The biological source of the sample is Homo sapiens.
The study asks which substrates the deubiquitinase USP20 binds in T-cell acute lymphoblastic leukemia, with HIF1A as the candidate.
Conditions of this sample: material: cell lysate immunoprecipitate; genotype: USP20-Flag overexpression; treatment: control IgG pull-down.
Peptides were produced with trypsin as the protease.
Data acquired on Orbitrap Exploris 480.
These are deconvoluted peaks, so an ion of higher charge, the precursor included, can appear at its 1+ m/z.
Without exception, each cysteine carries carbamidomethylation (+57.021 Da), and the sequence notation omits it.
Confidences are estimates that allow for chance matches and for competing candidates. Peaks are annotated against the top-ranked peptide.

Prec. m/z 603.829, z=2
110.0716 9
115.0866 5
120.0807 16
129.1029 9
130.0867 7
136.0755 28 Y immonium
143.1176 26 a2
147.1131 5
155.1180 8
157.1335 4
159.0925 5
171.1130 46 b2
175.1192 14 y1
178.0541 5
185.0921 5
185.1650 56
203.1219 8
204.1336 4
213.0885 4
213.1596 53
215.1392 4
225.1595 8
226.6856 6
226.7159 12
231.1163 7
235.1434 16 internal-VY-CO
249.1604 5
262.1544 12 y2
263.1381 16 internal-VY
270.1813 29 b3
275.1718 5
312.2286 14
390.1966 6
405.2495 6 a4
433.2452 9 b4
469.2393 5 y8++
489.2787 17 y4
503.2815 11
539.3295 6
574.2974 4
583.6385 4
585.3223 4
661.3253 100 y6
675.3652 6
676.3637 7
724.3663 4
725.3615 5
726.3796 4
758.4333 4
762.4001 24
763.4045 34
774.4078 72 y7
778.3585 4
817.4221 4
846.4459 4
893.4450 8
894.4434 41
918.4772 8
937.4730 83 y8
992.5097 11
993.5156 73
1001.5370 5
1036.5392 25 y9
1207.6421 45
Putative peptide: AVVYLGDINSR (almost certain, 99%)
Chemical formula: C53H87N15O17
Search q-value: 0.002
Organism: Homo sapiens
Neutral mass: 1205.643 Da
Specificity: one end was not made by the enzyme
Order taken from the database: A1-V2, G6-D7, I8-N9